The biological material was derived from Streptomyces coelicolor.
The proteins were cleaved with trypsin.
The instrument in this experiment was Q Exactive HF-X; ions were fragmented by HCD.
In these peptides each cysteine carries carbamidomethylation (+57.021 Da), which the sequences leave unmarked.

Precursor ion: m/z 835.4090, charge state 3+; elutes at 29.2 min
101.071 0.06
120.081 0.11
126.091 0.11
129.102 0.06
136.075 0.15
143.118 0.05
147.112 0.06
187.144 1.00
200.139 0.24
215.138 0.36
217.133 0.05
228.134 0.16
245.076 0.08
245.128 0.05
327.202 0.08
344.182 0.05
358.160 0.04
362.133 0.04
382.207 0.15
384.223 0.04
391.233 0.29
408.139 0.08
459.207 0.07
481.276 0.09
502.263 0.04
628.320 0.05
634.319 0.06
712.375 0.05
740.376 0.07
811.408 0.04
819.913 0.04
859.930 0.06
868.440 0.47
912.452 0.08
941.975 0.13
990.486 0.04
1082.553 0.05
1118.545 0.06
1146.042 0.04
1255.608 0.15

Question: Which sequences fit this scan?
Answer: TLEDYFPNK(+42.01)VHQQEVNEPFK
Reliability: 99%
Alternatives: n/a

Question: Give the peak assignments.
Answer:
147.112: y1+
391.233: y3+
634.319: y5+
990.486: y8+
1118.545: y9+
1255.608: y10+
819.913: y13++
868.440: y14++
941.975: y15++
215.138: b2+
344.182: b3+
459.207: b4+
129.102: y1-H2O+
502.263: y4-H2O+
811.408: y13-NH3++
859.930: y14-NH3++
187.144: a2+
217.133: int FP-CO
245.076: int ED
245.128: int FP
358.160: int LED
382.207: int PNK(+42.01)
384.223: int NK(+42.01)V
408.139: int EDY
481.276: int PNK(+42.01)V
101.071: imm. Q
120.081: imm. F
126.091: imm. K(ac)-NH3
136.075: imm. Y
143.118: imm. K(ac)

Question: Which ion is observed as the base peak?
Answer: That peak, m/z 187.144, is a2+: the first 2 residues (TL), charge 1+, minus CO.

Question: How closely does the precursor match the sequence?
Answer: The computed m/z is 835.4079; the error is therefore +1.3 ppm.

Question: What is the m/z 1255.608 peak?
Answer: m/z 1255.608 is y10+: the last 10 residues (HQQEVNEPFK), charge 1+.

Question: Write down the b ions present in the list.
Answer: b2, b3 and b4.